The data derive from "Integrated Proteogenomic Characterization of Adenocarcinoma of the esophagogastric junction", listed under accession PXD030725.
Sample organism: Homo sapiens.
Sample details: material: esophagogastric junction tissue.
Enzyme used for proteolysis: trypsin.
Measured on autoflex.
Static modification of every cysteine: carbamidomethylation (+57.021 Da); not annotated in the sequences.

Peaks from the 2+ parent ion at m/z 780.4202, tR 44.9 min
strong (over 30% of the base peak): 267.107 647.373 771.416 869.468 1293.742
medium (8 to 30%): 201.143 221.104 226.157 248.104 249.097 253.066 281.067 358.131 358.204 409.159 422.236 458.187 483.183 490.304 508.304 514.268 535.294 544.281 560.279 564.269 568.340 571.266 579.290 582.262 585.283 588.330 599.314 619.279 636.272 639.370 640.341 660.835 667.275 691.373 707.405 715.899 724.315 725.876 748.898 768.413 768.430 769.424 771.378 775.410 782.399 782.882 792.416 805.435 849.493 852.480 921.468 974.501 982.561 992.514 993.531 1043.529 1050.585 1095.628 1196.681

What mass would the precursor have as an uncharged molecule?
It is 1558.826 Da, since (m/z − 1.00728) × 2 gives that value.

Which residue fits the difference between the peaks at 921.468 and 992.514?
Observed difference: 71.046. Matching residue: alanine (A). Residue mass: 71.037.

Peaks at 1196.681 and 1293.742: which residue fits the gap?
Measured gap 97.061 versus residue mass 97.053: a match to proline (P).

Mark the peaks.
358.204 → y3 +NPK
568.340 → y5 +PL
639.370 → y6 +A
768.430 → y7 +E
869.468 → y8 +T
982.561 → y9 +L
1095.628 → y10 +L
1196.681 → y11 +T
1293.742 → y12 +P
647.373 → y12²⁺
715.899 → y13²⁺ +H
267.107 → b2 +EH
691.373 → b6
792.416 → b7 +T
921.468 → b8 +E
992.514 → b9 +A
249.097 → b2-H2O
560.279 → b5-H2O
974.501 → b9-H2O
771.416 → p-H2O²⁺
422.236 → int(PLNP)

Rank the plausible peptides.
1. EHPTLLTEAPLNPK (0.99)

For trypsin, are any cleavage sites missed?
There are none.

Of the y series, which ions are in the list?
y3, y5, y6, y7, y8, y9, y10, y11, y12 and y13.